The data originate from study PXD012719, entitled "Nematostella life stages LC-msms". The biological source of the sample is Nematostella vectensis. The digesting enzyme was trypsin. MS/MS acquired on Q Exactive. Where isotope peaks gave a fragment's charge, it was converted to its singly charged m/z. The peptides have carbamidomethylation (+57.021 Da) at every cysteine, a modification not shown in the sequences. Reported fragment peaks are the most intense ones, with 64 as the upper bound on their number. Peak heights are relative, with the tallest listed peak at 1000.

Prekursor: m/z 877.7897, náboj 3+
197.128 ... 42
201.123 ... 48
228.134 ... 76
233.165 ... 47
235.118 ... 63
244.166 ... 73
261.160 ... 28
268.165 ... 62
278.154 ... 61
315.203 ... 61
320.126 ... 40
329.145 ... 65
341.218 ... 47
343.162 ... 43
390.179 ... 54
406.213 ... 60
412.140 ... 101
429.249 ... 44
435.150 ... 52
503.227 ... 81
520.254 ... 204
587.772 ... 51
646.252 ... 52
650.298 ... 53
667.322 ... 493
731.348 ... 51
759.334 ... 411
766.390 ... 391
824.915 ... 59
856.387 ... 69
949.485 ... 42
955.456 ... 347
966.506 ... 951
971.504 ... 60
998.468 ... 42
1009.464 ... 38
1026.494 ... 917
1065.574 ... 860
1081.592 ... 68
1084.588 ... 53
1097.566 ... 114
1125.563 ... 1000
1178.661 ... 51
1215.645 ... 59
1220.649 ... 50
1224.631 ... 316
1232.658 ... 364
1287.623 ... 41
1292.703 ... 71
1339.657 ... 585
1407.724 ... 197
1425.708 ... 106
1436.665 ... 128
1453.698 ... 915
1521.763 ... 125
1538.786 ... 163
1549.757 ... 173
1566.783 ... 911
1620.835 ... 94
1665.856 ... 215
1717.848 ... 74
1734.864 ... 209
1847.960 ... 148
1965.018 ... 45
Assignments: 278.154 y2 +MK | 406.213 y3 +Q | 520.254 y4 +N | 667.322 y5 +F | 766.390 y6 +V | 966.506 y8 +SL | 1065.574 y9 +V | 1178.661 y10 +L | 1292.703 y11 +N | 1407.724 y12 +D | 412.140 b3 +NCH | 646.252 b5 +PH | 759.334 b6 +L | 856.387 b7 +P | 955.456 b8 +V | 1026.494 b9 +A | 1125.563 b10 +V | 1224.631 b11 +V | 1339.657 b12 +D | 1453.698 b13 +N | 1566.783 b14 +L | 1665.856 b15 +V | 503.227 y4-NH3 | 650.298 y5-NH3 | 949.485 y8-NH3 | 1009.464 b9-NH3 | 1436.665 b13-NH3 | 1549.757 b14-NH3 | 824.915 b15-NH3^2 | 1734.864 b16-H2O | 1847.960 b17-H2O | 1097.566 a10 | 1425.708 a13 | 1538.786 a14 | 197.128 internal PV | 201.123 internal SL | 228.134 internal NL | 235.118 internal HP | 268.165 internal PVA | 329.145 internal VDN | 343.162 internal DNL | 390.179 internal FNQ
Possible peptides:
#1 NCHPHLPVAVVDNLVSLVFNQMK (0.99)
Mods: only the fixed ones; Molecular formula: C117H187N33O32S2; Calculated monoisotopic mass: 2630.3461 Da; Cleavages seen: 17 of 22; Source protein: Uncharacterized protein (NEMVEDRAFT_v1g244093, A7SB97); Protein positions: 69-91; Precursor neutral mass: 2630.347 Da; Order not shown by the fragments: N1-H3, P4-H5, S16-L17, M22-K23